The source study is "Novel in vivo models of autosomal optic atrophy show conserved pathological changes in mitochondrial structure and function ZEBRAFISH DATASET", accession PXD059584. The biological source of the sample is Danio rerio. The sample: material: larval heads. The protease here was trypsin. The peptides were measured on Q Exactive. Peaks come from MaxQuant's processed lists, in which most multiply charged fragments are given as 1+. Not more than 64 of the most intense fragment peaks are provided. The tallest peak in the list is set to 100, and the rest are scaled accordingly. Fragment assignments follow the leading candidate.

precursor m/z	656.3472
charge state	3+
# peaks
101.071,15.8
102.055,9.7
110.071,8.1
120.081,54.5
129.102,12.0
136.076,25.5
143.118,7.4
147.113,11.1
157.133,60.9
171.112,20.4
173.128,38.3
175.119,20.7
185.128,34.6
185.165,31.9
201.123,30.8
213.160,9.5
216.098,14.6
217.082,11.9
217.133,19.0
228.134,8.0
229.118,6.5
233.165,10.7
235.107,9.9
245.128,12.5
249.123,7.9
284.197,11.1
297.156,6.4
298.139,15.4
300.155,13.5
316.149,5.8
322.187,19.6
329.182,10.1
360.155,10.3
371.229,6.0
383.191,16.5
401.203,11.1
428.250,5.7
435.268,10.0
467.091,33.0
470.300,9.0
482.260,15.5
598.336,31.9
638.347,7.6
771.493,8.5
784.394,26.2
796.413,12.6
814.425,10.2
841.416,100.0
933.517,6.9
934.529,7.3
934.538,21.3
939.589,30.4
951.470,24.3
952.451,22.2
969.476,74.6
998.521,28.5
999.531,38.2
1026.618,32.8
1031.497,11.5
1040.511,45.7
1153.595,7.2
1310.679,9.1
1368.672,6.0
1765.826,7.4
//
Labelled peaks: 841.416 y7; 969.476 y8; 157.133 a2; 120.081 imm F; 1040.511 y9; 173.128 internal TV-CO; 185.128 b2; 598.336 y4; 201.123 internal TV; 784.394 y6; 136.076 imm Y; 951.470 y8-H2O; 952.451 y8-NH3; 175.119 y1; 322.187 y2; 383.191 b4-H2O; 101.071 imm Q; 482.260 b5-H2O; 298.139 internal DTV-H2O; 216.098 internal TN; 300.155 b3; 796.413 b8-H2O; 217.082 internal DT; 401.203 b4; 814.425 b8; 329.182 internal TNL; 435.268 y3; 102.055 imm E; 228.134 internal NL; 1153.595 y10; 229.118 internal LD; 1368.672 y12; 316.149 internal DTV; 428.250 internal VTNL
Sequence: ALDTVVTNLAQGGEYIFR
Conf.: firm, 99%
Mods: none
Chemical formula: C88H139N23O28
Theoretical neutral mass: 1966.0160 Da
Intensity explained: 65%
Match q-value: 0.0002
Source protein: Titin isoform X1 (ttn.2, A0AC58GHF7)
Neutral mass: 1966.020 Da
Order taken from the database: A1-L2, T7-N8, G13-E14